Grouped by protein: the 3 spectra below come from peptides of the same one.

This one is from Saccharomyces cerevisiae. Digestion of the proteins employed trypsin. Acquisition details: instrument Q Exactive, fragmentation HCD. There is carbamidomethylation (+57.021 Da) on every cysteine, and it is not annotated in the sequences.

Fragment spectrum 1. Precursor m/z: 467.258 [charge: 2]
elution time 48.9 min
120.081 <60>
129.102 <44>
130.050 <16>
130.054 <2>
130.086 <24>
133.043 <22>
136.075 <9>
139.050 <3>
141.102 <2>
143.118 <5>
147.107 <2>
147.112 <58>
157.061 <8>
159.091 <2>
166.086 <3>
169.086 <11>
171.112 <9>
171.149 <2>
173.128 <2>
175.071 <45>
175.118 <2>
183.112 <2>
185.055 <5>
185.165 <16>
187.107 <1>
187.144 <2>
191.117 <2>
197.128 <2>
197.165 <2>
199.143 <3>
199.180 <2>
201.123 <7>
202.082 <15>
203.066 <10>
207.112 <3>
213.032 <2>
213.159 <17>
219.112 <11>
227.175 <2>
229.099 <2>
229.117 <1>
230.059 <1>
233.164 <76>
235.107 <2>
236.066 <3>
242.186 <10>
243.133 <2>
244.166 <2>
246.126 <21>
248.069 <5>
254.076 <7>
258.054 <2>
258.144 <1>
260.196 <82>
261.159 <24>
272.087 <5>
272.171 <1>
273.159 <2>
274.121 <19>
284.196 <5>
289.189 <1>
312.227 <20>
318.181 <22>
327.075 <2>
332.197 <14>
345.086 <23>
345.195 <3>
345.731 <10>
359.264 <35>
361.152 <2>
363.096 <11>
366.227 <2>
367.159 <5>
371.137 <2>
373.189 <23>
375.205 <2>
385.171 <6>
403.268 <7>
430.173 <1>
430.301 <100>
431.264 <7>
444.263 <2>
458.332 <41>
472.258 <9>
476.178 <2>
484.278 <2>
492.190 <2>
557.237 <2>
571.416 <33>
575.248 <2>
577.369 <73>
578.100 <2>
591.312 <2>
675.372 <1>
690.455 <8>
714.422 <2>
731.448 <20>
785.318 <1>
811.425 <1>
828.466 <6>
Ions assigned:
  129.102 y1-H2O
  130.086 y1-NH3
  133.043 immonium C(cam)
  147.112 y1
  175.071 a2
  185.055 b2-H2O
  203.066 b2
  242.186 y2-H2O
  260.196 y2
  312.227 int IVV
  345.086 b3-H2O
  359.264 y3
  361.152 int SCI
  363.096 b3
  366.227 y6++
  373.189 int CIV
  458.332 y4
  472.258 int CIVV
  476.178 b4
  557.237 b5-H2O
  571.416 y5
  575.248 b5
  714.422 y6-NH3
  731.448 y6
Possible peptides:
- DSCIVVLK (very strong, 99%)

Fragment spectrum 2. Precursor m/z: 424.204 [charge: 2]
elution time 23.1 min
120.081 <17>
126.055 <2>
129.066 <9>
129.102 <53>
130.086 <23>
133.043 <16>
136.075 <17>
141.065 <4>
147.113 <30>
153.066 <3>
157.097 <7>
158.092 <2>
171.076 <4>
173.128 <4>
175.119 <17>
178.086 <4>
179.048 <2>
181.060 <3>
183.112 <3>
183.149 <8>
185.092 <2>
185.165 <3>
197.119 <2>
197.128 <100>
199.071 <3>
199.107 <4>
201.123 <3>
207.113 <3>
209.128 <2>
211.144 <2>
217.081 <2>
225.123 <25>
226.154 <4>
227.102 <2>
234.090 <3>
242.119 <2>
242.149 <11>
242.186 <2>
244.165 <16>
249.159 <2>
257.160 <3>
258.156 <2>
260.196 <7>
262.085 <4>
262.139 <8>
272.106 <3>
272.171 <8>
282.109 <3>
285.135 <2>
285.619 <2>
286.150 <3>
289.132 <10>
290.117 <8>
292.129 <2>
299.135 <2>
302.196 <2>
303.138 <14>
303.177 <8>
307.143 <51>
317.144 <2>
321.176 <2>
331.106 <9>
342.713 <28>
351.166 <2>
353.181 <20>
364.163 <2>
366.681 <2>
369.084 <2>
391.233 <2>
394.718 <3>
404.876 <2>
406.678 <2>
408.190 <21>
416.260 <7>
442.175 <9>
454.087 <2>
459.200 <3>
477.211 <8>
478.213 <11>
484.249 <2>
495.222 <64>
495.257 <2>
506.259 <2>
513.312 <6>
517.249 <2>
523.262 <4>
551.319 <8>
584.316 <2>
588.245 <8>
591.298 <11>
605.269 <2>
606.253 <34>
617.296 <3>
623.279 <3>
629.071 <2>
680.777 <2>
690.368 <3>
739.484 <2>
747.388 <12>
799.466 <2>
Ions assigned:
  129.102 y1-H2O
  130.086 y1-NH3
  133.043 immonium C(cam)
  147.113 y1
  197.128 a2
  207.113 b2-H2O
  225.123 b2
  234.090 int TC-CO
  242.149 int LQ
  262.085 int TC
  289.132 y2-H2O
  290.117 y2-NH3
  299.135 int QST-H2O
  303.138 y5-H2O++
  307.143 y2
  317.144 int QST
  353.181 b3
  408.190 y3
  477.211 y4-H2O
  495.222 y4
  605.269 y5-H2O
  606.253 y5-NH3
  623.279 y5
Possible peptides:
- [Gln->pyro-Glu]-QLQSTCK (very strong, 99%)

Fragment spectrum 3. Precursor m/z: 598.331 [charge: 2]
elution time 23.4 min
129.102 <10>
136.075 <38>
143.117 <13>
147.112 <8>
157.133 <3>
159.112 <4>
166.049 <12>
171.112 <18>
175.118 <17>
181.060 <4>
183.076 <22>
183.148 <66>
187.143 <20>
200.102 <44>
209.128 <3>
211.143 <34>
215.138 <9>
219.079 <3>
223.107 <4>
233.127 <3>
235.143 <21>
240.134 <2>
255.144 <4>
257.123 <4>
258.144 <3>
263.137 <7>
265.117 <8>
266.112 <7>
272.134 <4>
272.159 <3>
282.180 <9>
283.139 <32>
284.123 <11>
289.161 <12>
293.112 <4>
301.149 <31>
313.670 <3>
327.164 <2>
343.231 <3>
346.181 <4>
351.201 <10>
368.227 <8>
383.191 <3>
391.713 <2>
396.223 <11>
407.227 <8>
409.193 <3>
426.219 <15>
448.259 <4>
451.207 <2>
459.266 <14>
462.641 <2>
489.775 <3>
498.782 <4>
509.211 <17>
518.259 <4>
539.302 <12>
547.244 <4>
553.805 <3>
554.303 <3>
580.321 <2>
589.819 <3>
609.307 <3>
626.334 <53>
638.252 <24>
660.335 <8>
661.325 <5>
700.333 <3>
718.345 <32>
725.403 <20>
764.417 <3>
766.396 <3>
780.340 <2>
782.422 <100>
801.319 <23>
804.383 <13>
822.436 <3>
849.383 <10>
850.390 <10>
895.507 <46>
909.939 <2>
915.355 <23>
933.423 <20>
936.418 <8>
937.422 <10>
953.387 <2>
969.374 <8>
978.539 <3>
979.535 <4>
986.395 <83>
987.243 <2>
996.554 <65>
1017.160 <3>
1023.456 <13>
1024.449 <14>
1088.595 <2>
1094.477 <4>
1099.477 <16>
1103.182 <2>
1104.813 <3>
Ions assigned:
  175.118 y1
  183.076 b2-NH3
  187.143 int TL-CO
  200.102 b2
  215.138 int TL
  272.134 y2-NH3
  272.159 int TLG
  283.139 b3-H2O
  284.123 b3-NH3
  289.161 y2
  301.149 b3
  313.670 y5++
  391.713 y7++
  396.223 b4-H2O
  409.193 y3-NH3
  426.219 y3
  448.259 y8++
  489.775 y9-H2O++
  498.782 y9++
  539.302 y4
  553.805 y10-H2O++
  554.303 y10-H2O++ iso1
  589.819 p-NH3++
  609.307 y5-NH3
  626.334 y5
  725.403 y6
  764.417 y7-H2O
  782.422 y7
  895.507 y8
  978.539 y9-H2O
  979.535 y9-NH3
  996.554 y9
Possible peptides:
- AQTLGVSIHNR (very strong, 99%)
Further peaks fit a co-eluting peptide: VASSMGSDIGNR (2+), giving b2 171.112, b3 258.144, y3 346.181, y4 459.266, y6 661.325, y7 718.345, y8 849.383, y9 936.418, y11 1094.477

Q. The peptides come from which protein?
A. Nucleoporin NUP82 (NUP82, P40368).

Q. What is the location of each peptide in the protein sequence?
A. DSCIVVLK (139-146), AQTLGVSIHNR (542-552), QLQSTCK (563-569).

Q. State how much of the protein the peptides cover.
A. 4% coverage, from 26 of 713 residues.